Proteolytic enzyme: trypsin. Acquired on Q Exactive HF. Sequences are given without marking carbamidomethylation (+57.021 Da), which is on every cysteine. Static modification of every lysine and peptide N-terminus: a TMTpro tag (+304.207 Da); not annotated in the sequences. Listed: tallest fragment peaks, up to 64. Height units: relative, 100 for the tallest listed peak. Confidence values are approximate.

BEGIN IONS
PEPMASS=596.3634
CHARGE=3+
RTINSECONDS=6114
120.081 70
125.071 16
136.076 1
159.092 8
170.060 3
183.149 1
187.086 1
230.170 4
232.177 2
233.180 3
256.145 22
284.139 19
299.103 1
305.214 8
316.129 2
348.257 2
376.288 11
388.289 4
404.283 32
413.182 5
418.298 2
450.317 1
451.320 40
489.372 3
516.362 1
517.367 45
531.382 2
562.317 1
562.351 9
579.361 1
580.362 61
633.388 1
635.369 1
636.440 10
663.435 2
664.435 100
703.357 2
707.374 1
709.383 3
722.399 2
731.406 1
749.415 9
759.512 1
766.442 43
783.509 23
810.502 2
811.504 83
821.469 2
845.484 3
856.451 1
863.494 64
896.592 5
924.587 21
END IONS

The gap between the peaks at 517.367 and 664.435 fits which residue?
Difference 147.068, in line with phenylalanine (F) (residue mass 147.068).

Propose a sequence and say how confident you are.
VIFFLPWEK
Confidence in the match: high
Not ruled out: none

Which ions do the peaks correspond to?
| m/z | ion |
|---|---|
| 120.08 | imm. F |
| 159.09 | imm. W |
| 256.15 | internal PW-CO |
| 284.14 | internal PW |
| 305.21 | intact tag |
| 316.13 | internal WE |
| 376.29 | a1 |
| 404.28 | b1 |
| 413.18 | internal PWE |
| 451.32 | y1 |
| 489.37 | a2 |
| 517.37 | b2 |
| 562.35 | y2-H2O |
| 580.36 | y2 |
| 636.44 | a3 |
| 664.44 | b3 |
| 749.42 | y3-NH3 |
| 766.44 | y3 |
| 783.51 | a4 |
| 811.50 | b4 |
| 845.48 | y4-H2O |
| 863.49 | y4 |
| 896.59 | a5 |
| 924.59 | b5 |